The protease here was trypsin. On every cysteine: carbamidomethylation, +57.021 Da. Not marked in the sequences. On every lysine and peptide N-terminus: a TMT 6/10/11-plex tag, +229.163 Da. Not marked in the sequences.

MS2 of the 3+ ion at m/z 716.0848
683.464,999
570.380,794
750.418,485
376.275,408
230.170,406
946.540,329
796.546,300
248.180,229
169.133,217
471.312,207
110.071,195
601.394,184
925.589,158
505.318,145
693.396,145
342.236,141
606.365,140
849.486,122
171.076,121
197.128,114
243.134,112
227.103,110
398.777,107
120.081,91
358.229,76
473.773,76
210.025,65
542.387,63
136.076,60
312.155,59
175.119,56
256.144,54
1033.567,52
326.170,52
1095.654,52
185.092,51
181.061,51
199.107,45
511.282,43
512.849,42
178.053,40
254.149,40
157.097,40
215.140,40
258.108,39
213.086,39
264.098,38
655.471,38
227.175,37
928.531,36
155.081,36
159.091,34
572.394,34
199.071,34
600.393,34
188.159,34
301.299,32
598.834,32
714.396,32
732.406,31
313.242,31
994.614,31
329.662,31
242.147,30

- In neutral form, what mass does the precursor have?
  2145.233 Da, i.e. (m/z − 1.00728) × 3.

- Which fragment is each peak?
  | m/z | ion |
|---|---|
| 157.097 | int VG |
| 169.133 | int PV-28 |
| 185.092 | int SP |
| 197.128 | int PV |
| 215.140 | int LE-28 |
| 227.175 | int IL |
| 230.170 | intact tag |
| 243.134 | int LE |
| 254.149 | int PVG |
| 358.229 | b_2 |
| 376.275 | y_1 |
| 471.312 | b_3 |
| 473.773 | y_7(2+) |
| 505.318 | y_2 |
| 542.387 | a_4 |
| 570.380 | b_4 |
| 606.365 | y_3 |
| 655.471 | a_5 |
| 683.464 | b_5 |
| 693.396 | y_4 |
| 750.418 | y_5 |
| 796.546 | b_6 |
| 849.486 | y_6 |
| 925.589 | b_7 |
| 928.531 | y_7-18 |
| 946.540 | y_7 |
| 994.614 | b_8-18 |
| 1033.567 | y_8 |
| 1095.654 | b_9-18 |

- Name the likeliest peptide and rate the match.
  GALVILESTSPVGSTEK
Certainty: 99%

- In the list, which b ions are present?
  b2, b3, b4, b5, b6 and b7.

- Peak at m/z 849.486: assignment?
  m/z 849.486 is assigned as y_6, that is, the last 6 residues (VGSTEK), charge 1+.